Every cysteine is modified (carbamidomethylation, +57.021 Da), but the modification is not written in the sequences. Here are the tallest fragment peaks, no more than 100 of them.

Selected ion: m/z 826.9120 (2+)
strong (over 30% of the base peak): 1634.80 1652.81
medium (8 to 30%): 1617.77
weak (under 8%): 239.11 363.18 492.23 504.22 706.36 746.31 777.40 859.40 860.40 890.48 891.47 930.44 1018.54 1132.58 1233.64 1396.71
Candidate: QQYTNQLAK[hydroxyisobutyryl]ETDK (confidence 0.90)
Formula: C70H113N19O27; Precursor error: +2.5 ppm; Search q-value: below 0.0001; From protein: Syntaxin-7 (Stx7, O70439); Organism: Mus musculus; Measured neutral mass: 1651.809 Da; Order taken from the database: T11-K13
Fragment assignments:
y3	363.18
y4	492.23
y5	706.36
y6	777.40
y7	890.48
y8	1018.54
y9	1132.58
y10	1233.64
y11	1396.71
b2-H2O	239.11
b6-NH3	746.31
b7-NH3	859.40
b8-NH3	930.44
precursor	1652.81

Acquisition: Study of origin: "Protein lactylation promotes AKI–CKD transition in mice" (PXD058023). Derived from Mus musculus. Sample details: material: kidney. Enzyme: trypsin. Source instrument: timsTOF Pro. Multiply charged fragments may be listed at their singly charged m/z, since the data were charge-deconvoluted.